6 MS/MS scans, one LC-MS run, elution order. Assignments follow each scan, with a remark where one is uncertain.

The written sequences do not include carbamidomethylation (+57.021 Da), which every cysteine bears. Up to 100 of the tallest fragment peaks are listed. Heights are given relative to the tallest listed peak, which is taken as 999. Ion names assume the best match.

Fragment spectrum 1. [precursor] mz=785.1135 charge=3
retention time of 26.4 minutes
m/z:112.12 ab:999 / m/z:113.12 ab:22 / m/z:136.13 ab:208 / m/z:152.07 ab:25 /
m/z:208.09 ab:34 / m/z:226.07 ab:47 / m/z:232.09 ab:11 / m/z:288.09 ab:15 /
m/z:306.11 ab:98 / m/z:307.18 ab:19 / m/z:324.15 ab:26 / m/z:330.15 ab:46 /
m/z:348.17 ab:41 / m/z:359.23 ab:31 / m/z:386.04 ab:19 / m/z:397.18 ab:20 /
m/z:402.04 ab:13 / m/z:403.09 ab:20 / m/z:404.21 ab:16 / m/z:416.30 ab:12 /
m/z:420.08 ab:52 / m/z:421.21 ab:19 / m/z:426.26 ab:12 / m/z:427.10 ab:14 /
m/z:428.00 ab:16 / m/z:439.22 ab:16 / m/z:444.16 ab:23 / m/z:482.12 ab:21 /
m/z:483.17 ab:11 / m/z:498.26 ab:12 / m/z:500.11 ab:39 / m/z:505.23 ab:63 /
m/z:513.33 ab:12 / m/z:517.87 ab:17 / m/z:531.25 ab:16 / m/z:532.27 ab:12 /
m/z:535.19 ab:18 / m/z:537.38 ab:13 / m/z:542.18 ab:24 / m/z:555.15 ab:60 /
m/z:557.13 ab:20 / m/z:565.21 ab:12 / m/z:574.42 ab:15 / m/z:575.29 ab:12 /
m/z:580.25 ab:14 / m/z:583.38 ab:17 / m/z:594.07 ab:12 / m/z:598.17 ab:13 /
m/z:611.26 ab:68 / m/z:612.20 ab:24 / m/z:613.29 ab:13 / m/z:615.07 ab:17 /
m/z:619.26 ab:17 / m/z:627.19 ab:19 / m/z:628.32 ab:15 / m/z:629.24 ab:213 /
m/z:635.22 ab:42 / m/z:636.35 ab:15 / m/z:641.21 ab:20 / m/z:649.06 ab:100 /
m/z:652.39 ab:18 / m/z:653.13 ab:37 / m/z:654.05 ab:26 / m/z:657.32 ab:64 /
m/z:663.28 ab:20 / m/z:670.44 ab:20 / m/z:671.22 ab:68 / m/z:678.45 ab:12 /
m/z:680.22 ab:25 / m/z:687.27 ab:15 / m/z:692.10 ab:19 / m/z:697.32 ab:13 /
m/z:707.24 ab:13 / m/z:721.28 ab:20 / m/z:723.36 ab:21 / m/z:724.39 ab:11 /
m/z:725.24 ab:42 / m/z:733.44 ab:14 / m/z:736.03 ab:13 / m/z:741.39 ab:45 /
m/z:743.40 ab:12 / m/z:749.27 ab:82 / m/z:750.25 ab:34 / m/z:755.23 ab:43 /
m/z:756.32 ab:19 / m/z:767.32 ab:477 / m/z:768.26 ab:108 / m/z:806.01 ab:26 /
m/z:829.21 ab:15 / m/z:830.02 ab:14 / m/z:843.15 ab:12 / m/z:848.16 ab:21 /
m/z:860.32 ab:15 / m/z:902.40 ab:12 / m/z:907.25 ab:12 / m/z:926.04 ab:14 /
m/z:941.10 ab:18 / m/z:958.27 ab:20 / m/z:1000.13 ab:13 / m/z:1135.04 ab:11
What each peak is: nothing assigned
Rank 1: unknown

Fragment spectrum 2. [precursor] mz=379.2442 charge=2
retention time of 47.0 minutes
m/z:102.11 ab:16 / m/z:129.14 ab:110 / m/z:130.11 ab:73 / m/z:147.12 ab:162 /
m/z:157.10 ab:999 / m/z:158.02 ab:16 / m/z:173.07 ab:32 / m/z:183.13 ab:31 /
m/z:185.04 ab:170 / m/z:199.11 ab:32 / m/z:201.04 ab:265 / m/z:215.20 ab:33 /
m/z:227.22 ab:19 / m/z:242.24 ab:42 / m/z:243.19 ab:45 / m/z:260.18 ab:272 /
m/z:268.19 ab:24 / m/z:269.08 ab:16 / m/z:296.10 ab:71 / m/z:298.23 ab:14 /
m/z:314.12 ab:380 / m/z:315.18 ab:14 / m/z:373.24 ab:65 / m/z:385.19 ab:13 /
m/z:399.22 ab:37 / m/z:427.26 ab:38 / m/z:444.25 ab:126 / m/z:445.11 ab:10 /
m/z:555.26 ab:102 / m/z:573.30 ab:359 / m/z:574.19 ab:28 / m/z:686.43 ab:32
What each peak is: y1-H2O (129.14), y1 (147.12), a2 (157.10), b2 (185.04), y2-H2O (242.24), y2-NH3 (243.19), y2 (260.18), b3-H2O (296.10), b3 (314.12), y3 (373.24), b4 (385.19), y4-NH3 (427.26), y4 (444.25), y4 13C (445.11), y5-H2O (555.26), y5 (573.30), y5 13C (574.19), y6 (686.43)
Rank 1: AIEALLK (prob. 98%)
Elemental formula: C35H64N8O10
Matched intensity: 83%
Organism: Salmonella phage

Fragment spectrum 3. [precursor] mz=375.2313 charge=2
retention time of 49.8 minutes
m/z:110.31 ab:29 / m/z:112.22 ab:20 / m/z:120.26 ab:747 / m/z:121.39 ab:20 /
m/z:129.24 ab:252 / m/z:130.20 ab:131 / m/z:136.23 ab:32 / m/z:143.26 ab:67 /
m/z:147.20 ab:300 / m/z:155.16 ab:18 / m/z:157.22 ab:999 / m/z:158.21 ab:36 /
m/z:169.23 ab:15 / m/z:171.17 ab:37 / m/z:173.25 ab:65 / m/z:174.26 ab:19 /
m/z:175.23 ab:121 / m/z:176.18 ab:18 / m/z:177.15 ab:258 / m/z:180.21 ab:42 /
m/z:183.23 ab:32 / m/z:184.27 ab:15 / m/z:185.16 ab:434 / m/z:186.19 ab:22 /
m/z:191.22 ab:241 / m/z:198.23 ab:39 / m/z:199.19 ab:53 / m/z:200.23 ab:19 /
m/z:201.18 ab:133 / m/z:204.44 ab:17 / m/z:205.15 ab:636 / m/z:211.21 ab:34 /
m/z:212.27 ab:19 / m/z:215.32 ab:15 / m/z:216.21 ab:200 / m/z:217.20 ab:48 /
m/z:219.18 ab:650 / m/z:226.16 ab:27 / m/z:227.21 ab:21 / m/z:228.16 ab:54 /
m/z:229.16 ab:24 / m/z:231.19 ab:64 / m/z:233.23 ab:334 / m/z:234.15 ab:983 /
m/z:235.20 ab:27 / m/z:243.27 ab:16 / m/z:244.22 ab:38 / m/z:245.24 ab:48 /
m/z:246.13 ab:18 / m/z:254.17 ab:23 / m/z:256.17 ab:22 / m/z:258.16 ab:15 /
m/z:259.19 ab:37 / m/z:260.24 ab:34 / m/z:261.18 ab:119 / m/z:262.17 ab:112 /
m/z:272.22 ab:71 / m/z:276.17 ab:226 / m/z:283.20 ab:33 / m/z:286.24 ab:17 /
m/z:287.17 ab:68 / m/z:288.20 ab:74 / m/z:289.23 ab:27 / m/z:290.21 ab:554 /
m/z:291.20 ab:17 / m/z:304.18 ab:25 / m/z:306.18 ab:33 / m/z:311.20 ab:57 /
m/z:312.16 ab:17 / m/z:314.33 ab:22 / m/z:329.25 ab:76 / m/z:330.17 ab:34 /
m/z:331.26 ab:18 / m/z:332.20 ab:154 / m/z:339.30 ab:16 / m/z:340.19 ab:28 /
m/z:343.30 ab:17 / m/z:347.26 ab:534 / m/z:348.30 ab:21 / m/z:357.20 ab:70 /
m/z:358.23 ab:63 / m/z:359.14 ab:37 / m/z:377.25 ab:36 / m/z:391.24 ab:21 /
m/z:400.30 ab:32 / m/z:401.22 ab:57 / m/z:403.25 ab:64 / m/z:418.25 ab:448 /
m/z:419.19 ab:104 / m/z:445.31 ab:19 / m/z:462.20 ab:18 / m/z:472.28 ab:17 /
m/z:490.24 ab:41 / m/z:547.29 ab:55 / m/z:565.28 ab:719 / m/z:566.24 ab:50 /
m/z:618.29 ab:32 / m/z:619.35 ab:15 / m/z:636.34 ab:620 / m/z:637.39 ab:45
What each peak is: imm(F) (120.26), y1 (147.20), a2 (157.22), b2 (185.16), y2-H2O (216.21), y2 (234.15), a3 (304.18), y3-H2O (329.25), b3 (332.20), y3 (347.26), y4-H2O (400.30), y4-NH3 (401.22), b4 (403.25), y4 (418.25), y4 13C (419.19), y5-H2O (547.29), y5 (565.28), y5 13C (566.24), y6 (636.34), y6 13C (637.39)
Rank 1: LAFALSK (prob. 95%)
Elemental formula: C36H60N8O9
Matched intensity: 53%

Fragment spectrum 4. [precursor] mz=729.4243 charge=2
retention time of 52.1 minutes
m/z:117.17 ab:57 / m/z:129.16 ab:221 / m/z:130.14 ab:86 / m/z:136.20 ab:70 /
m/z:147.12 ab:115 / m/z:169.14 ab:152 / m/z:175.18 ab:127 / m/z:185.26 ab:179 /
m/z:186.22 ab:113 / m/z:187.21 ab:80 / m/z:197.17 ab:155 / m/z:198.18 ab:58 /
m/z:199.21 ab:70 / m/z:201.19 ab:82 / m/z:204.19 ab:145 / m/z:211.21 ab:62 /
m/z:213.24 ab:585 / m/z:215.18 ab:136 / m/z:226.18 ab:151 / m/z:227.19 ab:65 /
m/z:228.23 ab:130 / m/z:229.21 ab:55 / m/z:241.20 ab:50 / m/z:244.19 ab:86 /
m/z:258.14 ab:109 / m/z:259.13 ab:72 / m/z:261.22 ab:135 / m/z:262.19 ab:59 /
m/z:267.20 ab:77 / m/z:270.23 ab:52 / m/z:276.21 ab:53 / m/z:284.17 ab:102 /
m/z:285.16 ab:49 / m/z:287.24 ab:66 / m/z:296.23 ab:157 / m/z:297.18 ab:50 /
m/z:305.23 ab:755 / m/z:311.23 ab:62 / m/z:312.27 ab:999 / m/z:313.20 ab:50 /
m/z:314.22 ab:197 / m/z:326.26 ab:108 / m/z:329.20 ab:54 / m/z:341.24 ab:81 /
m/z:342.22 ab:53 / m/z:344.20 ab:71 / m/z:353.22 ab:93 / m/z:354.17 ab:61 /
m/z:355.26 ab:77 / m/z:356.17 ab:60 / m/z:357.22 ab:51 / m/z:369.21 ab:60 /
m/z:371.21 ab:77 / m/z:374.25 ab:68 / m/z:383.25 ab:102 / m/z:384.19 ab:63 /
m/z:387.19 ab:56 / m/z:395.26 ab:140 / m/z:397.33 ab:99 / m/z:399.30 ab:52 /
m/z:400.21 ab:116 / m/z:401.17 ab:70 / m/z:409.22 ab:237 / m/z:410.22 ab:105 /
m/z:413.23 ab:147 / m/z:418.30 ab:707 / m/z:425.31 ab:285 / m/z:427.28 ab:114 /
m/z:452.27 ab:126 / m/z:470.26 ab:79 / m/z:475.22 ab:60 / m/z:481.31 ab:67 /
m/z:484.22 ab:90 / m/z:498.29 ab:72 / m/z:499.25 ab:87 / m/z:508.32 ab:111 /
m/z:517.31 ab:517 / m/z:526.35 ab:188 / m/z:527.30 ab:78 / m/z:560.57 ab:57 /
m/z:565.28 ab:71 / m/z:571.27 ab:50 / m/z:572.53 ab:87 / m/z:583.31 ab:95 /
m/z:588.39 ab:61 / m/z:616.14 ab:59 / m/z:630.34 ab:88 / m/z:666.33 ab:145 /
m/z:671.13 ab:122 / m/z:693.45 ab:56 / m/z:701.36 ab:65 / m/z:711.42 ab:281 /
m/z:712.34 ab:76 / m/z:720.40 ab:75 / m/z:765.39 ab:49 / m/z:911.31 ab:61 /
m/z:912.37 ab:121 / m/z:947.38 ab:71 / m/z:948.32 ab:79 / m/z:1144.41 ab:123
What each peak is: nothing assigned
Rank 1: none found

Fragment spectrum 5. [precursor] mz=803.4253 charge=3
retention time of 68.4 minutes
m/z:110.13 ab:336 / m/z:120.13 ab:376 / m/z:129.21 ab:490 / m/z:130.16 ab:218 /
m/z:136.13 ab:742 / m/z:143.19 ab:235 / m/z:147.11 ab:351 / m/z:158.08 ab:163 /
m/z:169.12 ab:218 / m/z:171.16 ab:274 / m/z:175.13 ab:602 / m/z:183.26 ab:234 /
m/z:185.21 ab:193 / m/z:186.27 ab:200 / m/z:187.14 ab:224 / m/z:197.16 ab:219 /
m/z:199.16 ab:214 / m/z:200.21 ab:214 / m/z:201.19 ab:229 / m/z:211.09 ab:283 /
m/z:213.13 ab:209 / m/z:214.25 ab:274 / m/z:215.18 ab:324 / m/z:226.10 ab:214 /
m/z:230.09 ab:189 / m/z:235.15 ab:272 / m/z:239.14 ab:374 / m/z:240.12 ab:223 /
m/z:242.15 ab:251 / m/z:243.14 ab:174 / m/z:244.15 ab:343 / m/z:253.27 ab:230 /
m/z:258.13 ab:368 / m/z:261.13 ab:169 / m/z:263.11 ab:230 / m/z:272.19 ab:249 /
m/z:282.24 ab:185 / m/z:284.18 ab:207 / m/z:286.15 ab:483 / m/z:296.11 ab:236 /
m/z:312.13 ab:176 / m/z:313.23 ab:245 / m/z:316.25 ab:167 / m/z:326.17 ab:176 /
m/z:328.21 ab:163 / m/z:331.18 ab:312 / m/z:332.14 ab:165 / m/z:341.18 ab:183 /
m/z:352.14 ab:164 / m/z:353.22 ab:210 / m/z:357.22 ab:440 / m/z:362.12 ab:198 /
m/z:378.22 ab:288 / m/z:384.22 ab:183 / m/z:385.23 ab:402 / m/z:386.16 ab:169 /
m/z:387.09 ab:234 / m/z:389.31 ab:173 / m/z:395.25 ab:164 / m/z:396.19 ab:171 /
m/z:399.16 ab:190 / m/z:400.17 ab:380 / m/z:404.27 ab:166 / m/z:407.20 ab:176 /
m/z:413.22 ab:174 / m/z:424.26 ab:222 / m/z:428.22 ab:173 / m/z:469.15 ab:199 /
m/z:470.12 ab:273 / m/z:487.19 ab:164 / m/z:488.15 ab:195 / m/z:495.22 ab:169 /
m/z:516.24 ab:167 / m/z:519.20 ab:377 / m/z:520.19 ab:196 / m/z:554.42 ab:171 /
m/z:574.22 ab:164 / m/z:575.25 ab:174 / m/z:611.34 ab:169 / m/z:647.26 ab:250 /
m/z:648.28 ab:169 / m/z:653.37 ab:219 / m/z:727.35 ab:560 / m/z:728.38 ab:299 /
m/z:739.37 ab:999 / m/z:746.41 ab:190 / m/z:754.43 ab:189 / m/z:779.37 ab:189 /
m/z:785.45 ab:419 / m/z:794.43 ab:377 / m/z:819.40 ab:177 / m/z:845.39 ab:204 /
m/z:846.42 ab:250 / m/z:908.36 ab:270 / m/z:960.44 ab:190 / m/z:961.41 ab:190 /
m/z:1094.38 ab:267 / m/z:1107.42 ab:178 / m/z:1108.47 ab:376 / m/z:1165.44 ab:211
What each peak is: nothing assigned
Rank 1: none found

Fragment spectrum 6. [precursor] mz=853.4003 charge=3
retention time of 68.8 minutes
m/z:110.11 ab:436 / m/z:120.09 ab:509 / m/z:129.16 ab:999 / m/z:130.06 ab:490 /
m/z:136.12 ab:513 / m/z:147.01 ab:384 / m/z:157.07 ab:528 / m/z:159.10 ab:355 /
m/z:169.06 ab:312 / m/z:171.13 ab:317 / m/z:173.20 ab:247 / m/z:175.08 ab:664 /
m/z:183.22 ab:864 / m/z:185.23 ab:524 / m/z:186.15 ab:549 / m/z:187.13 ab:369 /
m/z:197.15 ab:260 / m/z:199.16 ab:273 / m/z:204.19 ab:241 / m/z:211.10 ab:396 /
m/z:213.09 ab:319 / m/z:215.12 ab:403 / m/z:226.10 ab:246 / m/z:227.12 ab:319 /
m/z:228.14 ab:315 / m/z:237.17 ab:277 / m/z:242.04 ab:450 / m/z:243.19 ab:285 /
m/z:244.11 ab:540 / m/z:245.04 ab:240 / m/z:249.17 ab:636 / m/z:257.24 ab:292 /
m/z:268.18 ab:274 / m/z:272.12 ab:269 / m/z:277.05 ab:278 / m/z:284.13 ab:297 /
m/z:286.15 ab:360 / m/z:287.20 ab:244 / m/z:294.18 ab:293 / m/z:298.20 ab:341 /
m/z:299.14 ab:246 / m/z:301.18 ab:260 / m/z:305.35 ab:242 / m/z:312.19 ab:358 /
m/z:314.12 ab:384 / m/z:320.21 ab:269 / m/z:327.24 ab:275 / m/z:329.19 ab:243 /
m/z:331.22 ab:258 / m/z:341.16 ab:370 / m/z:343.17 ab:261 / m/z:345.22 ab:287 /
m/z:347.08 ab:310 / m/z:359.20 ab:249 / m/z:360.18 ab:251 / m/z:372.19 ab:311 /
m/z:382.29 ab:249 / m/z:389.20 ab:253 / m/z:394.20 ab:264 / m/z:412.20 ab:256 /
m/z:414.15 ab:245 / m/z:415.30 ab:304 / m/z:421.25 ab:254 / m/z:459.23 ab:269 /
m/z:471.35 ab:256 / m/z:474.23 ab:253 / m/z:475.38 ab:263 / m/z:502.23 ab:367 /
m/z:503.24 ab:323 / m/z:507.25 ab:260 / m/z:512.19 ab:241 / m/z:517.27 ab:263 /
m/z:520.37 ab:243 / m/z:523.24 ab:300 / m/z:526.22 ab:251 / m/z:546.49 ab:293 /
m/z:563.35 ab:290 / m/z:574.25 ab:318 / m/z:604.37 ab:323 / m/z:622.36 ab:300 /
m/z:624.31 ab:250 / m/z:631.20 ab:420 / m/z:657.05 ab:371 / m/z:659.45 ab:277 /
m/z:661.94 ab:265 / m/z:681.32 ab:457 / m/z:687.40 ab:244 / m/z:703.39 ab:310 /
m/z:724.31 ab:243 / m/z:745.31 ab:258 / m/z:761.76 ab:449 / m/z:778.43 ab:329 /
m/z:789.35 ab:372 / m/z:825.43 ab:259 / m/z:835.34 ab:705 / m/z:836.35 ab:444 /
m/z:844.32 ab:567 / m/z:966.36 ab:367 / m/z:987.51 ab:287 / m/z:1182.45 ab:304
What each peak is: nothing assigned
Rank 1: unassigned

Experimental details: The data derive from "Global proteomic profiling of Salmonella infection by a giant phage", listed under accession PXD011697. Sample from Salmonella phage SPN3US. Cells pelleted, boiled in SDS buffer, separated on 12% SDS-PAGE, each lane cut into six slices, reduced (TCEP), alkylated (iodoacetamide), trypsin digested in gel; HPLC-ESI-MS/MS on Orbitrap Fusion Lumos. Experimental condition: material: cells; medium: M9CA medium with glucose. The digesting enzyme was trypsin. Run on Orbitrap Fusion Lumos. Fragments were measured at unit resolution, so match them within 0.5 m/z.